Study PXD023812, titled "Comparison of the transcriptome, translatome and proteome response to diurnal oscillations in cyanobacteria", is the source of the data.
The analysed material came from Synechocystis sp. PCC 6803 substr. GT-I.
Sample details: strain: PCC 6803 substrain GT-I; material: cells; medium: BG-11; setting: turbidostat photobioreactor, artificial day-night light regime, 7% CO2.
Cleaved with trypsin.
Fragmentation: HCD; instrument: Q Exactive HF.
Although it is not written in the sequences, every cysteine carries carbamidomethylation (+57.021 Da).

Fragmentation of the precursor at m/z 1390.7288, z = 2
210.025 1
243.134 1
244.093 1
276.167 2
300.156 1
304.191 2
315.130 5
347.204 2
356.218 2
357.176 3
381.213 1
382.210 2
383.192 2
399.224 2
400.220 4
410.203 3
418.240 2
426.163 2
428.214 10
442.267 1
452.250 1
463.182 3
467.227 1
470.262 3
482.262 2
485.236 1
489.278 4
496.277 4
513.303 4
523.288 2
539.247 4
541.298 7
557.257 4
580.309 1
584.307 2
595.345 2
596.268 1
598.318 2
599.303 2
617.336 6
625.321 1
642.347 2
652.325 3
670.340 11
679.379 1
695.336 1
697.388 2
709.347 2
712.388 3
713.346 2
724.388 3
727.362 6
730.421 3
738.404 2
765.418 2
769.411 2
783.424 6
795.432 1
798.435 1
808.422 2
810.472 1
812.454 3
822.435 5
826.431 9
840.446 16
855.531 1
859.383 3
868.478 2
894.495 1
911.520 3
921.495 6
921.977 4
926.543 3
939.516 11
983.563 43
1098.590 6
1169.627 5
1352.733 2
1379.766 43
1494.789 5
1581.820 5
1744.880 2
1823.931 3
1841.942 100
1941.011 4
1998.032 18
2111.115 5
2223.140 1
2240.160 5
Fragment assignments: y2 (276.17), y3 (347.20), y4 (418.24), y5 (489.28), y6 (617.34), y7 (730.42), y9 (926.54), y10 (983.56), y11 (1098.59), y12 (1169.63), y14 (1379.77), y15 (1494.79), y16 (1581.82), y17 (1744.88), y18 (1841.94), y19 (1941.01), y20 (1998.03), y21 (2111.12), y22 (2240.16), b4 (315.13), b5 (428.21), b6 (541.30), b7 (670.34), b8 (783.42), b9 (840.45), b10 (939.52), y18-H2O (1823.93), y22-NH3 (2223.14), b5-H2O (410.20), b6-H2O (523.29), b7-H2O (652.33), b8-H2O (765.42), b9-H2O (822.44), a5 (400.22), a6 (513.30), a7 (642.35), a9 (812.45), a10 (911.52), int IE (243.13), int GAD (244.09), int ADL (300.16), int LIE (356.22), int GADL (357.18), int ELGV (399.22), int PYSD (463.18)
Match: AGADLIELGVPYSDPLADGPVIQAAATR
Match probability: 99%
Runners-up: none found
Molecular formula: C123H198N32O41
Precursor mass error: +1.4 ppm
Backbone bonds with an ion: 21 of 27
Protein match: Tryptophan synthase alpha chain (trpA, P77960)
Residues: 43-70
Organism: Synechocystis sp.
Order not shown by the fragments: A1-D4, P15-L16, P20-V21, T27-R28